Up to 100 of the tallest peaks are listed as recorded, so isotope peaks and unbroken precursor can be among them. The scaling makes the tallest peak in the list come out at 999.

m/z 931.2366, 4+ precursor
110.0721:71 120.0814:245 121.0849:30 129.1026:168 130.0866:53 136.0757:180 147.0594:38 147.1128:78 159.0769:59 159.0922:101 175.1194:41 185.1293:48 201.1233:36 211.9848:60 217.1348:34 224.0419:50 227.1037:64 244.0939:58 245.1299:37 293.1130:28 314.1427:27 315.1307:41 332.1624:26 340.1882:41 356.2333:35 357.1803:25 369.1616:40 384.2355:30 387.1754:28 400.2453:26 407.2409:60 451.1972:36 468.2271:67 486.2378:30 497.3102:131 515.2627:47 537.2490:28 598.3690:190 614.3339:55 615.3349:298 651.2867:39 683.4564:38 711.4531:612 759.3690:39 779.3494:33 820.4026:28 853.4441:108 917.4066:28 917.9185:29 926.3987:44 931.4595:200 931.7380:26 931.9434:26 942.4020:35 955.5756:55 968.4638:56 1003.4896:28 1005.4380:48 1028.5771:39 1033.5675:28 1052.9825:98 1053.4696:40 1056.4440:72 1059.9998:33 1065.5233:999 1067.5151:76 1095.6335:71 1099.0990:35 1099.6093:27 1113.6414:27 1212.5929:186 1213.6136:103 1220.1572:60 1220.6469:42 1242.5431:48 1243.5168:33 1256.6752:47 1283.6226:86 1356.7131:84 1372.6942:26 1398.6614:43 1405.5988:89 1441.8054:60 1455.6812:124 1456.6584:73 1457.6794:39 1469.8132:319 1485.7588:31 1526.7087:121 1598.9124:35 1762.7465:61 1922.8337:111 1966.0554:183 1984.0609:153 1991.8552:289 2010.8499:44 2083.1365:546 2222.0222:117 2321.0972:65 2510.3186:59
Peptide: RNITILPFSAENIKPGMTVIAGN[Deamidated]AFPDTHPEIEK
Confidence: very strong, 98%
Modifications: deamidation on N23
Calculated mass: 3720.9185 Da
Precursor error: -0.3 ppm
Share of listed intensity explained: 63%
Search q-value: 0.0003
Protein's organism: Bacillus subtilis
Observed mass: 3720.917 Da
Residues whose order the peaks leave open: R1-I3, T4-I5, P7-F8, S9-A10, E11-N12, K14-T18, P30-E33
Peak labels: 110.0721 -> imm. H, 120.0814 -> imm. F, 121.0849 -> imm. F 13C, 129.1026 -> y1-H2O, 130.0866 -> y1-NH3, 147.1128 -> y1, 159.0769 -> internal SA, 185.1293 -> internal IA, 201.1233 -> internal TV, 217.1348 -> internal PF-CO, 227.1037 -> internal PE, 244.0939 -> internal EN, 245.1299 -> internal PF, 315.1307 -> internal AEN, 332.1624 -> internal PFS, 340.1882 -> internal PEI, 356.2333 -> b6^2, 384.2355 -> b3, 451.1972 -> internal PDTH, 486.2378 -> internal PGMTV, 598.3690 -> b5, 615.3349 -> y5, 683.4564 -> a6, 711.4531 -> b6, 820.4026 -> y15^2, 853.4441 -> y7, 955.5756 -> b8, 968.4638 -> y8, 1033.5675 -> b19-NH3^2, 1065.5233 -> y9, 1095.6335 -> b10-H2O, 1113.6414 -> b10, 1212.5929 -> y10, 1220.1572 -> b23^2, 1283.6226 -> y11, 1356.7131 -> b12, 1398.6614 -> y12, 1455.6812 -> y13, 1469.8132 -> b13, 1485.7588 -> b28^2, 1526.7087 -> y14, 1966.0554 -> b18-H2O, 1984.0609 -> b18, 2083.1365 -> b19, 2510.3186 -> b24

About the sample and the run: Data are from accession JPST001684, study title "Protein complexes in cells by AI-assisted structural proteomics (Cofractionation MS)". Material from Bacillus subtilis subsp. subtilis str. 168 was analysed. The sample: strain: 168. Protease: trypsin. Data were collected on Q Exactive.